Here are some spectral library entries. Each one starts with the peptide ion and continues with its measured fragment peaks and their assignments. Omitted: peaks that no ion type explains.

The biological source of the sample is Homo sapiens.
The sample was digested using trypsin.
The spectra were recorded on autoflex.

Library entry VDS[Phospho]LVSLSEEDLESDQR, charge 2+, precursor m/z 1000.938
397.206 ... 999 b4-98
1207.511 ... 811 y10
1407.619 ... 627 y12
862.384 ... 477 y7
284.123 ... 461 b3-98
496.279 ... 371 b5-98
505.235 ... 266 y4
495.183 ... 237 b4
1120.472 ... 231 y9
747.366 ... 191 y6
303.174 ... 172 y2
1321.588 ... 170 y11 M+1
634.283 ... 155 y5
1320.579 ... 140 y11
1389.608 ... 137 y12-18
382.097 ... 134 b3
467.185 ... 98 a4
991.440 ... 96 y8
696.392 ... 84 b7-98
286.149 ... 77 y2-17
283.030 ... 77 int DS[Phospho]
418.203 ... 75 y3
1190.481 ... 73 y10-17
Estimated probability: 99%